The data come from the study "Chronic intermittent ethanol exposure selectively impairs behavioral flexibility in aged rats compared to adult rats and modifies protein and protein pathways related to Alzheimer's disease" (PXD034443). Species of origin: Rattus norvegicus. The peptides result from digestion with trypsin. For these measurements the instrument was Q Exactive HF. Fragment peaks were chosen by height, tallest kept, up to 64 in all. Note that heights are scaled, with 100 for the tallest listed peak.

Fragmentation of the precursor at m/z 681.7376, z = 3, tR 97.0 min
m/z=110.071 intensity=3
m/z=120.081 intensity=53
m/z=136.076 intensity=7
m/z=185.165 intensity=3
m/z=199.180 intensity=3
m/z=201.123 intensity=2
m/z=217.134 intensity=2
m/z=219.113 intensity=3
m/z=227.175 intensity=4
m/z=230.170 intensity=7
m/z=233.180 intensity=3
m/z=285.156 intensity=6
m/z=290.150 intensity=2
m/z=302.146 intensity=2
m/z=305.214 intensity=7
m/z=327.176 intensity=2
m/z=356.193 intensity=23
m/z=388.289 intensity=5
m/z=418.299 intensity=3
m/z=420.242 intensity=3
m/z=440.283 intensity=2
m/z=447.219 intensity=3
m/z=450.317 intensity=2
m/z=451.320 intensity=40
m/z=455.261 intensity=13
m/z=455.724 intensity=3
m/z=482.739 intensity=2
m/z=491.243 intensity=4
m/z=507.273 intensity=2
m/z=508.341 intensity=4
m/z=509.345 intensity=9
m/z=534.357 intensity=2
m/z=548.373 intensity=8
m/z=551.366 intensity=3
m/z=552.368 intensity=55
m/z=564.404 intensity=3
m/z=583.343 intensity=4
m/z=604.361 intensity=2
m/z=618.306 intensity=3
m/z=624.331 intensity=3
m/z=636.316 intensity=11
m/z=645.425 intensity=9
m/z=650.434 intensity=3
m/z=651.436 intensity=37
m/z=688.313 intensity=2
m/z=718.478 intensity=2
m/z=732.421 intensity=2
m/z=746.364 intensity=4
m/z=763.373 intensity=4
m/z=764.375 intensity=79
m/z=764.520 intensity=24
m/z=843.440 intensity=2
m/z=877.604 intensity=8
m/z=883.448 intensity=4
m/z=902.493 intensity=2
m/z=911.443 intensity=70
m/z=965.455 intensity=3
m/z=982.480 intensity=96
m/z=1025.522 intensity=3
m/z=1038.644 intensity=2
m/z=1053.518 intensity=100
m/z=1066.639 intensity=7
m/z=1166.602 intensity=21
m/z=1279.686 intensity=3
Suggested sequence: [TMTpro]-DSEQFAALLLVTK[TMTpro] (prob. 0.99)
Precursor error: +0.0 ppm
Intensity explained: 80%
Source protein: Neurochondrin (Ncdn, O35095)
Location: 49-61
Neutral mass: 2042.191 Da
Cleavage: one end was not made by the enzyme
Peak annotations:
m/z=110.071 intensity=3 ion=none
m/z=120.081 intensity=53 ion=immonium F
m/z=136.076 intensity=7 ion=none
m/z=185.165 intensity=3 ion=none
m/z=199.180 intensity=3 ion=int(LL-CO)
m/z=201.123 intensity=2 ion=int(VT)
m/z=217.134 intensity=2 ion=none
m/z=219.113 intensity=3 ion=int(FA)
m/z=227.175 intensity=4 ion=int(LL)
m/z=230.170 intensity=7 ion=none
m/z=233.180 intensity=3 ion=none
m/z=285.156 intensity=6 ion=none
m/z=290.150 intensity=2 ion=int(FAA)
m/z=302.146 intensity=2 ion=none
m/z=305.214 intensity=7 ion=cleaved tag
m/z=327.176 intensity=2 ion=none
m/z=356.193 intensity=23 ion=none
m/z=388.289 intensity=5 ion=none
m/z=418.299 intensity=3 ion=none
m/z=420.242 intensity=3 ion=b1
m/z=440.283 intensity=2 ion=none
m/z=447.219 intensity=3 ion=none
m/z=450.317 intensity=2 ion=none
m/z=451.320 intensity=40 ion=y1
m/z=455.261 intensity=13 ion=none
m/z=455.724 intensity=3 ion=none
m/z=482.739 intensity=2 ion=none
m/z=491.243 intensity=4 ion=none
m/z=507.273 intensity=2 ion=b2
m/z=508.341 intensity=4 ion=none
m/z=509.345 intensity=9 ion=none
m/z=534.357 intensity=2 ion=y2-H2O
m/z=548.373 intensity=8 ion=none
m/z=551.366 intensity=3 ion=none
m/z=552.368 intensity=55 ion=y2
m/z=564.404 intensity=3 ion=none
m/z=583.343 intensity=4 ion=none
m/z=604.361 intensity=2 ion=none
m/z=618.306 intensity=3 ion=b3-H2O
m/z=624.331 intensity=3 ion=none
m/z=636.316 intensity=11 ion=b3
m/z=645.425 intensity=9 ion=none
m/z=650.434 intensity=3 ion=none
m/z=651.436 intensity=37 ion=y3
m/z=688.313 intensity=2 ion=none
m/z=718.478 intensity=2 ion=none
m/z=732.421 intensity=2 ion=none
m/z=746.364 intensity=4 ion=b4-H2O
m/z=763.373 intensity=4 ion=none
m/z=764.375 intensity=79 ion=b4
m/z=764.520 intensity=24 ion=y4
m/z=843.440 intensity=2 ion=none
m/z=877.604 intensity=8 ion=y5
m/z=883.448 intensity=4 ion=a5
m/z=902.493 intensity=2 ion=none
m/z=911.443 intensity=70 ion=b5
m/z=965.455 intensity=3 ion=b6-NH3
m/z=982.480 intensity=96 ion=b6
m/z=1025.522 intensity=3 ion=a7
m/z=1038.644 intensity=2 ion=none
m/z=1053.518 intensity=100 ion=b7
m/z=1066.639 intensity=7 ion=none
m/z=1166.602 intensity=21 ion=b8
m/z=1279.686 intensity=3 ion=b9